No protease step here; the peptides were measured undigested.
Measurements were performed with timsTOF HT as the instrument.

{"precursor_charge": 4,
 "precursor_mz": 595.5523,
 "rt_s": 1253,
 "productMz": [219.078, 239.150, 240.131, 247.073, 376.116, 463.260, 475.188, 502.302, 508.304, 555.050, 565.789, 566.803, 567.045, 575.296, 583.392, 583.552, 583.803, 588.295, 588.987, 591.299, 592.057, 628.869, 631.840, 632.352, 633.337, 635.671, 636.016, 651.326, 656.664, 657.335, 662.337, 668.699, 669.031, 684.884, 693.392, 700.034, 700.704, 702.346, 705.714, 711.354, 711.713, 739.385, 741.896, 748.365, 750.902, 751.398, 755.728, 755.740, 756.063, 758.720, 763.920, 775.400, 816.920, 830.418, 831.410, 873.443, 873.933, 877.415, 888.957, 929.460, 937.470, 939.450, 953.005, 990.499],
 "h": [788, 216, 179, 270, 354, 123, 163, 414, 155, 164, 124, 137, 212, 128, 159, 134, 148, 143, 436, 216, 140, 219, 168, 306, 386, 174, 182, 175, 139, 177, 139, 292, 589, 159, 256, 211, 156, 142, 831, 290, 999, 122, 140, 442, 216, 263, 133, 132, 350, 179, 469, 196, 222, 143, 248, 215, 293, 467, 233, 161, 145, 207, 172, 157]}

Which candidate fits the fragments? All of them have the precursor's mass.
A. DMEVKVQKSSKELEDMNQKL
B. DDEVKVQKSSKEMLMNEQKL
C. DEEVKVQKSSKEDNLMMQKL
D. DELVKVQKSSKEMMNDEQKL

Which one? A, DMEVKVQKSSKELEDMNQKL. How many b and y ions match? 19 for A, 0 for B, 1 for C and 1 for D.

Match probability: 99%
Peak labels:
219.078 → a2
247.073 → b2
376.116 → b3
475.188 → b4
502.302 → y4
591.299 → p-NH3 4+
633.337 → y5
635.671 → y16 3+
668.699 → y17 3+
669.031 → y17 3+ M+1
702.346 → b6
711.354 → y12 2+
711.713 → y18 3+
748.365 → y6
775.400 → y13 2+
830.418 → b7
873.933 → b15 2+
877.415 → y7
888.957 → y15 2+
939.450 → b16 2+
953.005 → y16 2+
990.499 → y8